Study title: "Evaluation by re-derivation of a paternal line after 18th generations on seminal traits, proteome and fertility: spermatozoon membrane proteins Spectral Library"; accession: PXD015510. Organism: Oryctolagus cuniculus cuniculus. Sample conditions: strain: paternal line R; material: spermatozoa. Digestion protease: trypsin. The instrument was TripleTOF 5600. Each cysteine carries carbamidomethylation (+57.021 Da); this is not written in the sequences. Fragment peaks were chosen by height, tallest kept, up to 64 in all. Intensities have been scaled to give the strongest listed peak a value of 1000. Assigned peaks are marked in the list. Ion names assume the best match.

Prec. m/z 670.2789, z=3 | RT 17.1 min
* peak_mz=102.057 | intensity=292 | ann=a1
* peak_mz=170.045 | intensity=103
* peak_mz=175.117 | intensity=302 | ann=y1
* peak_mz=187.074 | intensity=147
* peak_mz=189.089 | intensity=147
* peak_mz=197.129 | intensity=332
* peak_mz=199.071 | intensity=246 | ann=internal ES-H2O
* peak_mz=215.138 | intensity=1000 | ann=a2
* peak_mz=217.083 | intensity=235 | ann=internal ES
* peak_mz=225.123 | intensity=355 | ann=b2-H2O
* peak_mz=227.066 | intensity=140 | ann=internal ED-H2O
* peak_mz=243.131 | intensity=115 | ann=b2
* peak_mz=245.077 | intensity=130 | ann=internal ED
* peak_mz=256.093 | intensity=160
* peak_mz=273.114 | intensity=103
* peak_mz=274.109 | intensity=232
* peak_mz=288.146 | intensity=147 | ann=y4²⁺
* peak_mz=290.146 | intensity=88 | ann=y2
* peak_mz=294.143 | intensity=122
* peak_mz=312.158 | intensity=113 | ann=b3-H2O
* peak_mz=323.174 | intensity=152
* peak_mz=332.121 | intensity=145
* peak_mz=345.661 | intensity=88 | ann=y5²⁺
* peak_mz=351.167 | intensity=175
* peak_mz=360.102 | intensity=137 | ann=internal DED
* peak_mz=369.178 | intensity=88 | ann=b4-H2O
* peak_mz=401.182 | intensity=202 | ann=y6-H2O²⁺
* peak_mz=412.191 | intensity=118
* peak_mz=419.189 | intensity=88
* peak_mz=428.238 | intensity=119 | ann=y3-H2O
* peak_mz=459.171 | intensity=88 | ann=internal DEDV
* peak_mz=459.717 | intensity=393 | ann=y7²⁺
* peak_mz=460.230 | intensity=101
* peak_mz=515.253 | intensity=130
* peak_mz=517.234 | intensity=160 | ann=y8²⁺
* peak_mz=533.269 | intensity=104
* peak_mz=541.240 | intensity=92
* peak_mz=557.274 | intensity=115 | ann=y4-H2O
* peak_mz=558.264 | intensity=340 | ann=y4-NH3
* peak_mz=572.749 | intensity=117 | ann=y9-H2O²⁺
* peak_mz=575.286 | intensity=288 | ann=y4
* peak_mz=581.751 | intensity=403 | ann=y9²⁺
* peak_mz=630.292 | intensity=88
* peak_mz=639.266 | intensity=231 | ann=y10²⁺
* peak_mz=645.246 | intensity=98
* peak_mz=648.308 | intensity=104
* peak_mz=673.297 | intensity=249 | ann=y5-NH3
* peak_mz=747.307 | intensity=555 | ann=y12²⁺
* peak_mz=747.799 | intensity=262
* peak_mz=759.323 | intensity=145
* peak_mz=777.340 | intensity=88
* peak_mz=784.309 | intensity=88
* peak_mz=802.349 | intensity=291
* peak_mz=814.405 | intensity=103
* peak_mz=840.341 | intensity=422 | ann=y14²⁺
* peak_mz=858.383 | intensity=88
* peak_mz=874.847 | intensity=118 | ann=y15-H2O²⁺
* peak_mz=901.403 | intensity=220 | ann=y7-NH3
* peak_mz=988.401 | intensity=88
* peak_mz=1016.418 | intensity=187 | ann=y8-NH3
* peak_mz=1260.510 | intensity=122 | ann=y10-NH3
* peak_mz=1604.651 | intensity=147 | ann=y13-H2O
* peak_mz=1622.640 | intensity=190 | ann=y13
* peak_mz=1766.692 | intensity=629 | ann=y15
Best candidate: ELSGESEDEDVEDERDR
Conf.: 99%
Mods: none; Chemical formula: C77H121N23O40; Monoisotopic mass: 2007.8141 Da; Precursor error: +0.4 ppm; Intensity explained: 69%; Cleavages seen: 12 of 16; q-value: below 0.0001; Order not fixed by the main ion series: E1-L2, S6-E7, V11-E12, E14-R15